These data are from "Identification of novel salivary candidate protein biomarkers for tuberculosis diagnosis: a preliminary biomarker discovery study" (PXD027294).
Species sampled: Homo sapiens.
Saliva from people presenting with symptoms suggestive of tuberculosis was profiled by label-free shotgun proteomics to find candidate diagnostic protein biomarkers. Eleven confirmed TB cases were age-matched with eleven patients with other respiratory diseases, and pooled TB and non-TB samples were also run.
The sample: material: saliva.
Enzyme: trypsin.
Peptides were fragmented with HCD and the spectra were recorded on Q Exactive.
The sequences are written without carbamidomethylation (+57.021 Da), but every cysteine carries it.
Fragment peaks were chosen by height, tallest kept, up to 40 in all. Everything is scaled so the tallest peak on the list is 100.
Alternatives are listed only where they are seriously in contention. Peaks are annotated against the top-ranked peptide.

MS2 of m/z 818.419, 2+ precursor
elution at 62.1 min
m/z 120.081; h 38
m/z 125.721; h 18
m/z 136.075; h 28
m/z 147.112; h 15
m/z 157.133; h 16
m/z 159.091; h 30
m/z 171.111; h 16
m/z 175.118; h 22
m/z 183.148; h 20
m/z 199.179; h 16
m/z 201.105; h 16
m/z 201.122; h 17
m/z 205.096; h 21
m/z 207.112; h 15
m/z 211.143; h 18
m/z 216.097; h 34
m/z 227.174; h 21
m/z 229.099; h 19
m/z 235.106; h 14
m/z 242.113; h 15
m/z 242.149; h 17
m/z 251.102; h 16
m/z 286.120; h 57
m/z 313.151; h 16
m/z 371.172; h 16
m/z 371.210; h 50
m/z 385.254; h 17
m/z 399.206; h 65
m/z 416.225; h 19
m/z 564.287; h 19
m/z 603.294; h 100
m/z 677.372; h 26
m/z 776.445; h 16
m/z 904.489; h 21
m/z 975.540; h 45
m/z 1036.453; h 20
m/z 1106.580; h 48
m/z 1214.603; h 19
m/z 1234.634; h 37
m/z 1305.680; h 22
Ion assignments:
175.118 → y1 +R
564.287 → y4 +QFN
677.372 → y5 +L
776.445 → y6 +V
904.489 → y7 +Q
975.540 → y8 +A
1106.580 → y9 +M
1234.634 → y10 +Q
1305.680 → y11 +A
242.113 → b3-H2O
313.151 → b4-H2O
120.081 → imm F
Candidates, best first:
1. GTTAAQMAQVLQFNR, very high, 99%
Mods: none
Molecular formula: C69H114N22O22S
Theoretical neutral mass: 1634.8199 Da
Intensity explained: 31%
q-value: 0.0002
Measured neutral mass: 1634.823 Da